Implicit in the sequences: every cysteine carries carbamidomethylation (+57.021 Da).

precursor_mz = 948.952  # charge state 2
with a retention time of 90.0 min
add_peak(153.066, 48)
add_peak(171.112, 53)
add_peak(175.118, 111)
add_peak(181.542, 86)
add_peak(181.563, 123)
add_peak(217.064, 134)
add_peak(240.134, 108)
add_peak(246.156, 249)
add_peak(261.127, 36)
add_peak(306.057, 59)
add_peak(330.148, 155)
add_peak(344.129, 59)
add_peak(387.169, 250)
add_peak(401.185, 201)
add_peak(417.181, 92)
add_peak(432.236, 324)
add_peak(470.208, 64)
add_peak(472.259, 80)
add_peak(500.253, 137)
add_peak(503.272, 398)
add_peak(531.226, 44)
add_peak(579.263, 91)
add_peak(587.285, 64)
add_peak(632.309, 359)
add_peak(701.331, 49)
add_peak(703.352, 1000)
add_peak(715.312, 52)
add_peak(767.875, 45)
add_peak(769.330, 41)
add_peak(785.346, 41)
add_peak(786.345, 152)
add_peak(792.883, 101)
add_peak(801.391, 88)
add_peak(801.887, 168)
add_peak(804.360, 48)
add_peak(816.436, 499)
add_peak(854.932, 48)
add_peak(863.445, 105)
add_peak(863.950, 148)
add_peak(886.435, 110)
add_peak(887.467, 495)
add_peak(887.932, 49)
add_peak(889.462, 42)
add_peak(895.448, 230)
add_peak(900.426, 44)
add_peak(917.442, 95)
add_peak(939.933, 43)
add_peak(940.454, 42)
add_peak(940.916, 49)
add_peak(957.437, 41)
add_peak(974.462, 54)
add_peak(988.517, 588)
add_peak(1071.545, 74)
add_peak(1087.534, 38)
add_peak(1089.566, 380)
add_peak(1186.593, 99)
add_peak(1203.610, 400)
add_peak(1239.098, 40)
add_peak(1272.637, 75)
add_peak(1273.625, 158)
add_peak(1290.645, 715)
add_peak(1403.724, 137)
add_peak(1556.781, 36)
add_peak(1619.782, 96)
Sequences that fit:
1. AVCM[Dioxidation]LSNTTAIAEAWAR 90%
Mods: dioxidation on M4
Cleavages seen: 14 of 16
Observed mass: 1895.889 Da
Residues the ladder does not order: A1-V2, C3-M4
Identified fragments: 171.112 b2 | 175.118 y1 | 246.156 y2 | 432.236 y3 | 503.272 y4 | 632.309 y5 | 703.352 y6 | 816.436 y7 | 887.467 y8 | 939.933 prec-H2O²⁺ | 988.517 y9 | 1071.545 y10-H2O | 1089.566 y10 | 1186.593 y11-NH3 | 1203.610 y11 | 1272.637 y12-H2O | 1273.625 y12-NH3 | 1290.645 y12 | 1403.724 y13

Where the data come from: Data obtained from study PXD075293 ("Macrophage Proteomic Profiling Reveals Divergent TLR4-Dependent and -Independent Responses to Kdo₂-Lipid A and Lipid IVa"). The sample derives from Mus musculus. Conditions of this sample: strain: immortalized bone-marrow-derived macrophages (iBMDM); material: cells; genotype: wild type; treatment: Pam3CSK4 priming then transfected Kdo2-lipid A (double stimulation); time: 6 h priming then 24 h transfection. Digestion was done with trypsin. The fragmentation method was HCD, and the measurements were made on LTQ Orbitrap Elite.